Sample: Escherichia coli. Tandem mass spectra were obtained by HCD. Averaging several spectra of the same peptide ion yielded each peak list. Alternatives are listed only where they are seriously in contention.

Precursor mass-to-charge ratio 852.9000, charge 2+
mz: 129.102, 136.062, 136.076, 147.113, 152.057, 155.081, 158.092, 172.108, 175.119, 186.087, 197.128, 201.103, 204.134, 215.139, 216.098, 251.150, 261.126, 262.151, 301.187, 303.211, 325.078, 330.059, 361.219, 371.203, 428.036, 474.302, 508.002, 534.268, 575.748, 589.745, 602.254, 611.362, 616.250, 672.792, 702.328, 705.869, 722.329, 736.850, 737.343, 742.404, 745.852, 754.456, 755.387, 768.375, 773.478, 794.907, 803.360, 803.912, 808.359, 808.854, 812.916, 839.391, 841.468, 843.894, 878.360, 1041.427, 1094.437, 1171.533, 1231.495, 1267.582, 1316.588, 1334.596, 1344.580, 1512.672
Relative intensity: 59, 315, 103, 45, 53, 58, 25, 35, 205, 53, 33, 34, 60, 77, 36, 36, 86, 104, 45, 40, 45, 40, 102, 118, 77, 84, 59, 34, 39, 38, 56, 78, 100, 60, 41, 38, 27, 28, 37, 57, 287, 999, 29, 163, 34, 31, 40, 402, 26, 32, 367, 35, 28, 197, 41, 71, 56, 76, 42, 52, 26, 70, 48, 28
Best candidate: VDRYSY(ph)VMHLVSR [0.98]
Mods: phosphorylation on Y6
Calculated mass: 1703.7855 Da
Matched intensity: 43%
Cleavages seen: 11 of 12
From protein: Anthranilate synthase component 1 (trpE, P00895)
Residues: 390-402
Residues the ladder does not order: S5-Y6
Annotated peaks:
Imm-Y: 136.076
y1-NH3+: 158.092
y1+: 175.119
int. HL: 251.150
y2+: 262.151
y3+: 361.219
b3+: 371.203
y4+: 474.302
b4+: 534.268
y5+: 611.362
b9++: 616.250
b10++: 672.792
b11++: 722.329
y11-H2O++: 736.850
y11-NH3++: 737.343
y6+: 742.404
y11++: 745.852
y12++: 803.360
prec-H3PO4++: 803.912
y7+: 841.468
prec-H2O++: 843.894
b8+: 1094.437
y9+: 1171.533
b9+: 1231.495
y10-H2O+: 1316.588
y10+: 1334.596
b10+: 1344.580
b12-H2O+: 1512.672